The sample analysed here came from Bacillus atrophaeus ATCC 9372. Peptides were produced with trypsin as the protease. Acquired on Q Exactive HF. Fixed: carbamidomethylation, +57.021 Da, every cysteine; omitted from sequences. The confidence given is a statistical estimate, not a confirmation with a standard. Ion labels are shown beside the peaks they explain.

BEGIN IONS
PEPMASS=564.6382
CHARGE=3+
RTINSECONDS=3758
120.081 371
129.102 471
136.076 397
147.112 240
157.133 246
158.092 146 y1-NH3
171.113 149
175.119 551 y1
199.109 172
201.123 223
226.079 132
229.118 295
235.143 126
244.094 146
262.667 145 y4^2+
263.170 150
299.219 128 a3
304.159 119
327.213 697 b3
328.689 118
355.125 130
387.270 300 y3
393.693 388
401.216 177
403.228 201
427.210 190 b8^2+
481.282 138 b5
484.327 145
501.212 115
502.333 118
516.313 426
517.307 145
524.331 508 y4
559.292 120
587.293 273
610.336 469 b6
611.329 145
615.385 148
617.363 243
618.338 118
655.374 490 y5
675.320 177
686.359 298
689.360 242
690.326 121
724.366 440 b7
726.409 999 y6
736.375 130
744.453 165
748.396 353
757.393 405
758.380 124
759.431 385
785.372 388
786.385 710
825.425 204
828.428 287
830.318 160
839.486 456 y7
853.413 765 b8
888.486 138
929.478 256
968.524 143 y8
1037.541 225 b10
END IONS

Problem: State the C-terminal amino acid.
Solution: It is arginine (R).

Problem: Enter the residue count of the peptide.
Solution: Peptide length = 15 residues.

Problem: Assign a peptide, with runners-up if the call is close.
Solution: RAVPGENELAMHLVR
Chance of being right: 0.99

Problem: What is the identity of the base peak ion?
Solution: Ion y6 is the peak at m/z 726.409: the last 6 residues (AMHLVR), charge 1+.

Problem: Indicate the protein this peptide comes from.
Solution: DNA polymerase I (polA, A0ABN3ZCW4), residues 439 to 453.

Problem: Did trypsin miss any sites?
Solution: 1 altogether: after R1.